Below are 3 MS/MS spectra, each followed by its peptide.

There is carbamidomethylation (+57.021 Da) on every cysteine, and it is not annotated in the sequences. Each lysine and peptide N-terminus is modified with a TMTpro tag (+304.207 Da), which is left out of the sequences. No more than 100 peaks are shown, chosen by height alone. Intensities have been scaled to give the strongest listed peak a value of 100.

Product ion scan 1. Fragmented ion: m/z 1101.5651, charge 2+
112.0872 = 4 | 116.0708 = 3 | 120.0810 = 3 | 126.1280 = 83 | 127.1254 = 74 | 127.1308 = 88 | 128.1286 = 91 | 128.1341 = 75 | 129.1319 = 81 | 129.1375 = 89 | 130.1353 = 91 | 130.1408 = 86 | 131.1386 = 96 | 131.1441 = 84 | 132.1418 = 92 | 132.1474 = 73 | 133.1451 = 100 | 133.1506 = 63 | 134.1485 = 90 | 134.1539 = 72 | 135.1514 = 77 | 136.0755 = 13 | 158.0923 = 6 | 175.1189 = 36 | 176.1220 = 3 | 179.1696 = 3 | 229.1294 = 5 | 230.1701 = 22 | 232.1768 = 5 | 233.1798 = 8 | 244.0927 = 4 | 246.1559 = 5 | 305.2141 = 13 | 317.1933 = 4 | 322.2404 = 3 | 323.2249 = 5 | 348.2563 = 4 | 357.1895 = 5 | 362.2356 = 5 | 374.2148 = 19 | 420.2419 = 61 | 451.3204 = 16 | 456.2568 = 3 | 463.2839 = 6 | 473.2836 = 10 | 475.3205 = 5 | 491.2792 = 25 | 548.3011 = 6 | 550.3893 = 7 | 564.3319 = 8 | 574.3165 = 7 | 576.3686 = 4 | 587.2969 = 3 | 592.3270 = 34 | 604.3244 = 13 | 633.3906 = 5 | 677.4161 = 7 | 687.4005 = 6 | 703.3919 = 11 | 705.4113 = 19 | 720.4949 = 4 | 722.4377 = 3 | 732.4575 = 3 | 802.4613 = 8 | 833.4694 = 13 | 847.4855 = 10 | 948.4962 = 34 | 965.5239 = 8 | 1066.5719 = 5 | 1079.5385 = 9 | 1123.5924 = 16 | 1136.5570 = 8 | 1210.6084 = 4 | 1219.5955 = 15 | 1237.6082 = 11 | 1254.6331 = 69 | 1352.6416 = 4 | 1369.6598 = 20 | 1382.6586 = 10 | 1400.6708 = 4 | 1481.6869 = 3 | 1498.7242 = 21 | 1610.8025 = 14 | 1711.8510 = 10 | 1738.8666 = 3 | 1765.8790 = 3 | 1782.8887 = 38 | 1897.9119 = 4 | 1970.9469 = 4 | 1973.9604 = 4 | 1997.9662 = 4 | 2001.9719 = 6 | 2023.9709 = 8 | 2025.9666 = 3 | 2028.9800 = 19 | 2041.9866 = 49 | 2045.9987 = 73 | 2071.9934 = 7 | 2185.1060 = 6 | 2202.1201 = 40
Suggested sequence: DATLQDMGTYVVMVGAAR 99%
Modified residues: only the fixed ones | Calculated mass: 2201.1145 Da | Cleavages seen: 17 of 17 | Source protein: Titin (TTN, Q8WZ42) | Location: 13539-13556 | Protein's organism: Homo sapiens | Precursor neutral mass: 2201.116 Da | Residues whose order the peaks leave open: none
Marked peaks: 175.1189 [y1 +R] | 246.1559 [y2 +A] | 317.1933 [y3 +A] | 374.2148 [y4 +G] | 473.2836 [y5 +V] | 604.3244 [y6 +M] | 703.3919 [y7 +V] | 802.4613 [y8 +V] | 965.5239 [y9 +Y] | 1066.5719 [y10 +T] | 1123.5924 [y11 +G] | 1254.6331 [y12 +M] | 1369.6598 [y13 +D] | 1610.8025 [y15 +LQ] | 1711.8510 [y16 +T] | 1782.8887 [y17 +A] | 420.2419 [b1 +D] | 491.2792 [b2 +A] | 592.3270 [b3 +T] | 705.4113 [b4 +L] | 833.4694 [b5 +Q] | 948.4962 [b6 +D] | 1079.5385 [b7 +M] | 1136.5570 [b8 +G] | 1237.6082 [b9 +T] | 1400.6708 [b10 +Y] | 158.0923 [y1-17] | 229.1294 [y2-17] | 357.1895 [y4-17] | 456.2568 [y5-17] | 587.2969 [y6-17] | 1352.6416 [y13-17] | 574.3165 [b3-18] | 687.4005 [b4-18] | 1219.5955 [b9-18] | 1382.6586 [b10-18] | 463.2839 [a2] | 564.3319 [a3] | 677.4161 [a4] | 2202.1201 [precursor] | 244.0927 [internal-QD] | 112.0872 [Imm-R-17] | 136.0755 [Imm-Y] | 305.2141 [cleaved tag] | 126.1280 [tag reporter] | 127.1254 [tag reporter] | 127.1308 [tag reporter] | 128.1286 [tag reporter] | 128.1341 [tag reporter] | 129.1319 [tag reporter] | 129.1375 [tag reporter] | 130.1353 [tag reporter] | 130.1408 [tag reporter] | 131.1386 [tag reporter] | 131.1441 [tag reporter] | 132.1418 [tag reporter] | 132.1474 [tag reporter] | 133.1451 [tag reporter] | 133.1506 [tag reporter] | 134.1485 [tag reporter] | 134.1539 [tag reporter] | 135.1514 [tag reporter] | 176.1220 [y1 M+1]

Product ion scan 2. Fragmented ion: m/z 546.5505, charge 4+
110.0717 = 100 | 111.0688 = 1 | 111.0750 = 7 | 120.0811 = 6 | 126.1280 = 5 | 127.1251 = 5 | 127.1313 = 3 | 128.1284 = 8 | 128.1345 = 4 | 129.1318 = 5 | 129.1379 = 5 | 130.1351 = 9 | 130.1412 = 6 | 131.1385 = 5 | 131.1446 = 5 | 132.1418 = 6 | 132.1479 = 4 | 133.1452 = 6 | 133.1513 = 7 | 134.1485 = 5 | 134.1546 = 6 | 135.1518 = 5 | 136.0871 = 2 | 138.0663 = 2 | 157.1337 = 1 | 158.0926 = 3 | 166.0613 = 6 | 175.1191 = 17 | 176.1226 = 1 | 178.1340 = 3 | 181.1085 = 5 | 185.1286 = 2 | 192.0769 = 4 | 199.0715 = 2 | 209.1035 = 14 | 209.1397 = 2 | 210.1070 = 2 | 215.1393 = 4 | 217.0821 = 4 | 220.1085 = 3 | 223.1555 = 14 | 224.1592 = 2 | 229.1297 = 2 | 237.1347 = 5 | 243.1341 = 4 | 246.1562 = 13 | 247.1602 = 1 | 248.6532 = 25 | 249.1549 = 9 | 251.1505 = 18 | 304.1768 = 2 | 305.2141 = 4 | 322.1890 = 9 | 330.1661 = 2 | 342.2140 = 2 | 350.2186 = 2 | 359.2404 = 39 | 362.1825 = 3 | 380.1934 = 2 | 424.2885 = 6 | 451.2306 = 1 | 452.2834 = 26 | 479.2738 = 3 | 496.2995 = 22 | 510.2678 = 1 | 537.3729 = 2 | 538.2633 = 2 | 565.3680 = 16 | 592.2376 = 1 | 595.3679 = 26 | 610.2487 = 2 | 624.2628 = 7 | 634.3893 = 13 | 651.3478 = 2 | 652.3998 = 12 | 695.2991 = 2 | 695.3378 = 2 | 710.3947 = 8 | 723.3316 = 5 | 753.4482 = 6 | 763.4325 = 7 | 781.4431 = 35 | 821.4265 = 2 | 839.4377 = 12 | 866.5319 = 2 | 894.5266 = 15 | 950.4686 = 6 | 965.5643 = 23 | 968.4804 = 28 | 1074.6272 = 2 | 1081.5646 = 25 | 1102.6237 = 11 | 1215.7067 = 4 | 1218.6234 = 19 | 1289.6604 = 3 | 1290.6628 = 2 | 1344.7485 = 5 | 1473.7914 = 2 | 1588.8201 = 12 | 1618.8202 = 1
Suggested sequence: FLSELAHLEEDVHLAR 99%
Modified residues: only the fixed ones | Calculated mass: 2182.1707 Da | Cleavages seen: 15 of 15 | Source protein: Myomesin-2 (MYOM2, P54296) | Location: 104-119 | Protein's organism: Homo sapiens | Precursor neutral mass: 2182.173 Da | Residues whose order the peaks leave open: none
Marked peaks: 175.1191 [y1 +R] | 246.1562 [y2 +A] | 359.2404 [y3 +L] | 496.2995 [y4 +H] | 248.6532 [y4(2+)] | 595.3679 [y5 +V] | 710.3947 [y6 +D] | 839.4377 [y7 +E] | 968.4804 [y8 +E] | 1081.5646 [y9 +L] | 1218.6234 [y10 +H] | 1289.6604 [y11 +A] | 1618.8202 [y14 +SEL] | 452.2834 [b1 +F] | 565.3680 [b2 +L] | 652.3998 [b3 +S] | 781.4431 [b4 +E] | 894.5266 [b5 +L] | 965.5643 [b6 +A] | 1102.6237 [b7 +H] | 1215.7067 [b8 +L] | 1344.7485 [b9 +E] | 1473.7914 [b10 +E] | 1588.8201 [b11 +D] | 158.0926 [y1-17] | 229.1297 [y2-17] | 342.2140 [y3-17] | 479.2738 [y4-17] | 821.4265 [y7-18] | 950.4686 [y8-18] | 634.3893 [b3-18] | 763.4325 [b4-18] | 424.2885 [a1] | 537.3729 [a2] | 753.4482 [a4] | 866.5319 [a5] | 1074.6272 [a7] | 157.1337 [internal-LA-28] | 181.1085 [internal-AH-28] | 185.1286 [internal-LA] | 199.0715 [internal-SE-18] | 209.1035 [internal-AH] | 209.1397 [internal-VH-28] | 215.1393 [internal-EL-28] | 217.0821 [internal-SE] | 223.1555 [internal-HL-28] | 237.1347 [internal-VH] | 243.1341 [internal-EL] | 251.1505 [internal-HL] | 322.1890 [internal-LAH] | 330.1661 [internal-LSE] | 350.2186 [internal-VHL] | 362.1825 [internal-HLE-18] | 380.1934 [internal-HLE] | 451.2306 [internal-ELAH] | 110.0717 [Imm-H] | 120.0811 [Imm-F] | 305.2141 [cleaved tag] | 126.1280 [tag reporter] | 127.1251 [tag reporter] | 127.1313 [tag reporter] | 128.1284 [tag reporter] | 128.1345 [tag reporter] | 129.1318 [tag reporter] | 129.1379 [tag reporter] | 130.1351 [tag reporter] | 130.1412 [tag reporter] | 131.1385 [tag reporter] | 131.1446 [tag reporter] | 132.1418 [tag reporter] | 132.1479 [tag reporter] | 133.1452 [tag reporter] | 133.1513 [tag reporter] | 134.1485 [tag reporter] | 134.1546 [tag reporter] | 135.1518 [tag reporter] | 111.0750 [Imm-H M+1] | 176.1226 [y1 M+1] | 210.1070 [internal-AH M+1] | 224.1592 [internal-HL-28 M+1] | 247.1602 [y2 M+1] | 249.1549 [y4(2+) M+1] | 1290.6628 [y11 M+1]

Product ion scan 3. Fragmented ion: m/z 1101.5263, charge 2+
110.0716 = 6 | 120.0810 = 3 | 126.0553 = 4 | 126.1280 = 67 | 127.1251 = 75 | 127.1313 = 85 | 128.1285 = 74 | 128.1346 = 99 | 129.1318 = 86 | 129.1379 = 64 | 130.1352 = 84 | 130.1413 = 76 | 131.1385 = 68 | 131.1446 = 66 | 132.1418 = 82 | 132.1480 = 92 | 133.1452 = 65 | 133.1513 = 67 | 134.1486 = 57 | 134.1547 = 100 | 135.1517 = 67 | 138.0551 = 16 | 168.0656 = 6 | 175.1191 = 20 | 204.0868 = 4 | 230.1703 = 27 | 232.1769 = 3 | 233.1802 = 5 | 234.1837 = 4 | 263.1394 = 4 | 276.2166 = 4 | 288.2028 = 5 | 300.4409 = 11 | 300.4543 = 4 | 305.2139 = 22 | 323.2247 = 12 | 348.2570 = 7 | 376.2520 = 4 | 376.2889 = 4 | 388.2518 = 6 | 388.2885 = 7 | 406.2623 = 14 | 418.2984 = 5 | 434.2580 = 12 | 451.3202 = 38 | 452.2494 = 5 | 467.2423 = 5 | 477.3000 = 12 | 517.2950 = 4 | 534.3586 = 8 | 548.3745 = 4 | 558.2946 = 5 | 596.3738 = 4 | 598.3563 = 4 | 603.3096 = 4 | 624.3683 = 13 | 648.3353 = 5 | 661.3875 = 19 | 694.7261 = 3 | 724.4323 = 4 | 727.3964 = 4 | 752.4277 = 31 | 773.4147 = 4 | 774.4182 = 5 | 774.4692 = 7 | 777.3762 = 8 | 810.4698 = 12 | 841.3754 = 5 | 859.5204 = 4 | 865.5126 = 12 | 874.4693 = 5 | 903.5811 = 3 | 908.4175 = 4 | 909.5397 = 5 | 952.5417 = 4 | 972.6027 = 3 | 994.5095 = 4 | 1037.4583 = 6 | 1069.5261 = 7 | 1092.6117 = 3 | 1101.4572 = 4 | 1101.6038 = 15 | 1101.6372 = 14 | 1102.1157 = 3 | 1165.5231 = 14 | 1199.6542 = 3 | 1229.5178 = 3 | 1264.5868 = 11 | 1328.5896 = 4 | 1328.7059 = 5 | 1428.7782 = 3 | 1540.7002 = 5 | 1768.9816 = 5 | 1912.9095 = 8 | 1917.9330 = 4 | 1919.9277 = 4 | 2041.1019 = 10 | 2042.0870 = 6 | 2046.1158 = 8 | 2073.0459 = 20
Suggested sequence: M[Oxidation]EMEMEQVFEM[Oxidation]K 90%
Modified residues: oxidation on M1 and oxidation on M11 | Calculated mass: 2201.0374 Da | Cleavages seen: 7 of 11 | Source protein: Septin-7 (SEPTIN7, Q16181) | Location: 353-364 | Protein's organism: Homo sapiens | Precursor neutral mass: 2201.038 Da | Residues whose order the peaks leave open: E2-E4, M5-Q7
Marked peaks: 451.3202 [y1 +K] | 598.3563 [y2 +M[Oxidation]] | 727.3964 [y3 +E] | 874.4693 [y4 +F] | 452.2494 [b1 +M[Oxidation]] | 841.3754 [b4 +EME] | 1229.5178 [b7 +MEQ] | 1328.5896 [b8 +V] | 534.3586 [y2-64] | 810.4698 [y4-64] | 909.5397 [y5-64] | 517.2950 [b2-64] | 648.3353 [b3-64] | 777.3762 [b4-64] | 908.4175 [b5-64] | 1037.4583 [b6-64] | 1165.5231 [b7-64] | 1264.5868 [b8-64] | 1540.7002 [b10-64] | 1069.5261 [precursor-64(2+)] | 120.0810 [Imm-F] | 305.2139 [cleaved tag] | 126.1280 [tag reporter] | 127.1251 [tag reporter] | 127.1313 [tag reporter] | 128.1285 [tag reporter] | 128.1346 [tag reporter] | 129.1318 [tag reporter] | 129.1379 [tag reporter] | 130.1352 [tag reporter] | 130.1413 [tag reporter] | 131.1385 [tag reporter] | 131.1446 [tag reporter] | 132.1418 [tag reporter] | 132.1480 [tag reporter] | 133.1452 [tag reporter] | 133.1513 [tag reporter] | 134.1486 [tag reporter] | 134.1547 [tag reporter] | 135.1517 [tag reporter]

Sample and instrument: Sample origin: Homo sapiens. Heart tissue reduced/alkylated (TCEP, chloroacetamide), SP3 Lys-C/trypsin digestion, TiO2 then Fe-NTA phosphopeptide enrichment, TMTpro labelling, high-pH reversed-phase fractionation into 12 fractions, nanoLC C18 on Q Exactive HF-X, DDA top15 HCD. The proteins had been digested by trypsin. Acquired on Q Exactive HF-X. Fragment m/z values are singly charged equivalents where a charge could be assigned, and as recorded otherwise.